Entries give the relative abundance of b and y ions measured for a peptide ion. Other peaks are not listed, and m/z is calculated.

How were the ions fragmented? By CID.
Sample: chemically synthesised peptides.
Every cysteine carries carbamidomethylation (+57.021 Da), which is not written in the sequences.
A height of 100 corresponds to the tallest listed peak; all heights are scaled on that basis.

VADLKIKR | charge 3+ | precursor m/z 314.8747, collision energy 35
171.113 11 b2
175.119 2 y1
272.700 5 y4(2+)
286.140 5 b3
303.214 3 y2
329.242 22 y5(2+)
384.753 2 b7(2+)
386.756 79 y6(2+)
416.298 2 y3
422.274 100 y7(2+)

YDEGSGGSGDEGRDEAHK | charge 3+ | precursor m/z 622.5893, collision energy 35
279.098 20 b2
406.704 2 y7(2+)
408.140 8 b3
465.162 2 b4
471.225 5 y8(2+)
528.739 2 y9(2+)
552.194 4 b5
557.250 6 y10(2+)
600.766 5 y11(2+)
629.276 3 y12(2+)
657.787 40 y13(2+)
701.303 29 y14(2+)
729.814 40 y15(2+)
794.335 100 y16(2+)
812.401 1 y7
851.849 29 y17(2+)
925.317 1 b10
941.444 1 y8

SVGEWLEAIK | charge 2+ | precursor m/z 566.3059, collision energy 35
187.108 16 b2
244.129 3 b3
260.197 2 y2
331.234 6 y3
373.172 11 b4
460.277 13 y4
473.256 4 y8(2+)
522.790 2 y9(2+)
559.251 3 b5
573.361 8 y5
672.335 4 b6
759.440 27 y6
801.378 3 b7
872.415 3 b8
888.483 4 y7
945.504 100 y8
985.499 12 b9

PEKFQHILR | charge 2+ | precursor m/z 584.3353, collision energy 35
175.119 5 y1
227.103 11 b2
288.203 10 y2
355.198 9 b3
384.195 1 b6(2+)
401.287 11 y3
407.240 5 y6(2+)
471.288 100 y7(2+)
497.279 3 b8(2+)
502.266 18 b4
535.809 16 y8(2+)
538.346 32 y4
630.325 8 b5
666.405 48 y5
767.383 9 b6
813.473 82 y6
880.468 10 b7
941.568 29 y7
993.552 15 b8
1070.611 5 y8

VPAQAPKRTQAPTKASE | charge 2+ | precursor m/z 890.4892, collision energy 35
396.224 5 b4
416.214 1 y8(2+)
434.225 10 y4
467.261 13 b5
535.272 4 y5
564.314 2 b6
574.830 5 b11(2+)
623.357 4 b12(2+)
632.325 51 y6
657.362 11 y12(2+)
673.881 2 b13(2+)
692.409 9 b7
692.881 10 y13(2+)
703.362 17 y7
737.928 100 b14(2+)
756.910 33 y14(2+)
773.447 99 b15(2+)
792.429 38 y15(2+)
816.963 67 b16(2+)
831.421 10 y8
840.955 88 y16(2+)
848.510 10 b8
932.468 9 y9
949.558 4 b9
1077.616 23 b10
1088.569 15 y10
1148.653 90 b11
1216.664 2 y11
1245.706 4 b12
1313.717 61 y12
1346.754 6 b13
1384.754 16 y13
1512.813 4 y14
1583.850 4 y15

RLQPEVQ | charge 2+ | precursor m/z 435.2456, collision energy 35
147.076 22 y1
246.145 13 y2
270.192 3 b2
312.677 2 b5(2+)
362.211 11 b6(2+)
375.187 1 y3
398.251 93 b3
472.240 100 y4
495.304 2 b4
600.299 3 y5
624.346 22 b5
723.415 80 b6

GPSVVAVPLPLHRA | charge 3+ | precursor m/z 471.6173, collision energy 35
155.081 4 b2
242.114 6 b3
297.180 27 y5(2+)
341.182 13 b4
383.215 23 y3
402.248 49 y7(2+)
440.250 8 b5
451.782 59 y8(2+)
487.301 58 y9(2+)
496.299 1 y4
511.287 4 b6
536.835 100 y10(2+)
584.348 1 b12(2+)
586.369 17 y11(2+)
593.352 31 y5
610.356 7 b7
629.885 35 y12(2+)
706.436 3 y6
707.409 3 b8
803.489 14 y7
820.493 4 b9

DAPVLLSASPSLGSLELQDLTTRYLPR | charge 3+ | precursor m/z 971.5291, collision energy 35
383.193 2 b4
496.277 7 b5
510.303 1 y8(2+)
609.361 10 b6
696.393 9 b7
767.430 9 b8
854.462 14 b9
881.478 2 y15(2+)
1030.063 72 y18(2+)
1073.579 100 y19(2+)
1109.097 68 y20(2+)
1152.613 92 y21(2+)
1209.155 54 y22(2+)
1265.697 20 y23(2+)
1315.232 2 y24(2+)

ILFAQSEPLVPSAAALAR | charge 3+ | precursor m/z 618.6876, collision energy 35
227.175 1 b2
246.156 2 y2
359.240 3 y3
374.244 1 b3
378.722 100 y8(2+)
428.256 12 y9(2+)
430.277 5 y4
484.798 1 y10(2+)
501.314 8 y5
533.324 6 y11(2+)
572.352 10 y6
573.340 4 b5
597.846 2 y12(2+)
659.383 10 y7
660.372 2 b6
756.436 66 y8
789.414 3 b7
814.444 3 y16(2+)
855.505 3 y9
999.551 10 b9
1065.641 1 y11
1098.619 36 b10

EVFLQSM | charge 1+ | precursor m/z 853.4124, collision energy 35
365.149 24 y3
376.187 21 b3
478.233 29 y4
489.271 29 b4
617.329 80 b5
625.301 4 y5
704.361 100 b6
724.370 3 y6

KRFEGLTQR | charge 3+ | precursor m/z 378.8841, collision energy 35
143.105 3 b2(2+)
175.119 17 y1
202.616 17 y3(2+)
259.158 10 y4(2+)
281.161 3 b4(2+)
285.203 10 b2
303.178 23 y2
352.190 13 y6(2+)
366.214 30 b6(2+)
404.225 100 y3
425.725 7 y7(2+)
480.767 7 b8(2+)
503.775 33 y8(2+)
517.309 7 y4
574.331 13 y5

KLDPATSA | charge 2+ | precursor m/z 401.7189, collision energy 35
177.087 45 y2
242.186 12 b2
278.135 14 y3
313.679 2 b6(2+)
349.172 2 y4
357.213 60 b3
446.225 57 y5
525.303 26 b5
561.251 17 y6
626.351 100 b6
713.383 52 b7

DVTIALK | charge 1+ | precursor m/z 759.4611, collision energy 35
215.103 4 b2
260.197 13 y2
316.150 20 b3
331.234 48 y3
429.234 30 b4
444.318 27 y4
500.271 100 b5
545.366 41 y5
613.356 28 b6
644.434 43 y6